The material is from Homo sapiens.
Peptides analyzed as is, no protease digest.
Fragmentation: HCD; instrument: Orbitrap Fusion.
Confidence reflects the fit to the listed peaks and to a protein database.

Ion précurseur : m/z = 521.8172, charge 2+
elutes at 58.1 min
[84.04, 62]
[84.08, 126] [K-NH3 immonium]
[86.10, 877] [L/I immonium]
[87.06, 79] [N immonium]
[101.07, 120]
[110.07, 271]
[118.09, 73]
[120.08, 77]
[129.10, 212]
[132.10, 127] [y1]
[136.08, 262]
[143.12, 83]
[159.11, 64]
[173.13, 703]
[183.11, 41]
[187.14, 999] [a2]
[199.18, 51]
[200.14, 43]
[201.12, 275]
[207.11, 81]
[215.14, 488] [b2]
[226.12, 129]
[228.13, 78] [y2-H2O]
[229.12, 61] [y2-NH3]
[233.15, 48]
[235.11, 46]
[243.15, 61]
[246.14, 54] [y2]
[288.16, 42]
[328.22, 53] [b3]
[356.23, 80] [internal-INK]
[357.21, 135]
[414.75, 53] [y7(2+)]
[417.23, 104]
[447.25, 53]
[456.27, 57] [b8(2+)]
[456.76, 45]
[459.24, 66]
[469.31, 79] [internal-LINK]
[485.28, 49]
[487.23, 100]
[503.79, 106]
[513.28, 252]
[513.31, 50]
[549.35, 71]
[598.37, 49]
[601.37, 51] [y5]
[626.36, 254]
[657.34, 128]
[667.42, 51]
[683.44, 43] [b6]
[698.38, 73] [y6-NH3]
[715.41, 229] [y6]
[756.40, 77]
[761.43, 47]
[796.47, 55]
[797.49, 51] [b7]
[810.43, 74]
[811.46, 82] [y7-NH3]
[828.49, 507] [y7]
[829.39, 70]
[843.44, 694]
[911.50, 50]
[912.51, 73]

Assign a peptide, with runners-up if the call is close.
TLINKINNL [very strong]

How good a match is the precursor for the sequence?
The m/z should be 521.8164 in theory, so the error is +1.5 ppm.